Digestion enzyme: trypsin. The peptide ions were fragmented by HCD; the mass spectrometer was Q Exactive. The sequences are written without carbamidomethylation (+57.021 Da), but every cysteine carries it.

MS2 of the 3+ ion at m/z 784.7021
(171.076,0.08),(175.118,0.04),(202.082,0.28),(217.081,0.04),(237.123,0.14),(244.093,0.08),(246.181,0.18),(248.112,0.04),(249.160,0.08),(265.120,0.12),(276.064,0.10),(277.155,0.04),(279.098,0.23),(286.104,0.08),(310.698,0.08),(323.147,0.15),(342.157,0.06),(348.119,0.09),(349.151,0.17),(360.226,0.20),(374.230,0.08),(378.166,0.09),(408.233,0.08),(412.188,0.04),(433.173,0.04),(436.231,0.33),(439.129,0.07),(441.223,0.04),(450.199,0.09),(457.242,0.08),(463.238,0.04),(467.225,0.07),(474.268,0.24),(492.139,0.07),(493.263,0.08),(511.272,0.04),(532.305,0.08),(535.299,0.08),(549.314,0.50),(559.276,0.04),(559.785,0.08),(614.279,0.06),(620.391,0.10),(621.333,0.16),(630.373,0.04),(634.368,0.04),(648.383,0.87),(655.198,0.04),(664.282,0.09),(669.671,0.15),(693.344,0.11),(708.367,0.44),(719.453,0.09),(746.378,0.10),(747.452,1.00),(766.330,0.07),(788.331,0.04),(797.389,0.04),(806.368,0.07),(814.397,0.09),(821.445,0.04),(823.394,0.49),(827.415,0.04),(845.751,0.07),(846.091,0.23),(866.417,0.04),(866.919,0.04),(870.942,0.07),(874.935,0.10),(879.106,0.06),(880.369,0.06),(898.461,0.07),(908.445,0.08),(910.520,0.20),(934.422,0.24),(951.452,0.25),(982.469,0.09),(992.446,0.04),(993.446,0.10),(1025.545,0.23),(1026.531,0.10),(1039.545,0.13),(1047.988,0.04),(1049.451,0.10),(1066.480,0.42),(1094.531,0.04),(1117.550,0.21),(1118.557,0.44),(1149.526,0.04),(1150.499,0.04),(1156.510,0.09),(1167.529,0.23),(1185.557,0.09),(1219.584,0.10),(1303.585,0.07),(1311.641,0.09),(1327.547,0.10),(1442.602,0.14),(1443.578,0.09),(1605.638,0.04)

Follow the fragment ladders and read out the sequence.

Precursor (3+) at m/z 784.7021: neutral mass 2351.084 Da.

From a start of water plus a proton (19.018), the y ions read from the C-terminal end:
y2 246.181: +227.163 = a gap that fits K + V (order open)
y3 360.226: +114.045 = N
y4 474.268: +114.042 = N
y5 621.333: +147.065 = F
y6 708.367: +87.034 = S
y7 823.394: +115.027 = D
y8 951.452: +128.058 = Q
y9 1066.480: +115.028 = D
y10 1167.529: +101.049 = T
y11 1327.547: +160.018 = C(+57.02)
y13 1605.638: +278.091 = a gap that fits D + Y, or F + M, or M + M(+15.99) (order open)
Intact peptide (MH+) less the final y ion: 746.45 = residues not identified by this step

b-ion ladder, read starting at the N-terminus, from a single proton (1.007):
b? 323.147: +322.140 = residues not identified by this step
b? 436.231: +113.084 = L/I
b? 549.314: +113.083 = L/I
b? 648.383: +99.069 = V
b? 747.452: +99.069 = V
b? 910.520: +163.068 = Y
b? 1025.545: +115.025 = D

These steps get as far as [322.140 Da]LLVVYDCTDQDSFNN[227.163 Da], leaving the gaps open. Each L may be isoleucine.

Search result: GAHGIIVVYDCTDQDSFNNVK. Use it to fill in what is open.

322.140 Da is GAHG, whose residues add up to 322.139.
227.163 Da is VK, whose residues add up to 227.163.
Total: 2351.085 Da calculated, 2351.084 Da from the precursor.

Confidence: firm
Marked peaks: internal TD (217.081), internal DQ (244.093), y2 (246.181), b3-H2O (248.112), internal DC (276.064), internal YD (279.098), b4 (323.147), internal SFN (349.151), y3 (360.226), b8²⁺ (374.230), internal VYD (378.166), a5 (408.233), b5 (436.231), internal YDC (439.129), y4-NH3 (457.242), y8-H2O²⁺ (467.225), y4 (474.268), internal DCTD (492.139), b6 (549.314), a7 (620.391), y5 (621.333), b7-H2O (630.373), b7 (648.383), y11²⁺ (664.282), y6 (708.367), a8 (719.453), b8 (747.452), y7-NH3 (806.368), y7 (823.394), b9 (910.520), y8-NH3 (934.422), y8 (951.452), b10 (1025.545), y9-NH3 (1049.451), y9 (1066.480), y10-H2O (1149.526), y10-NH3 (1150.499), y10 (1167.529), y11 (1327.547), y13 (1605.638)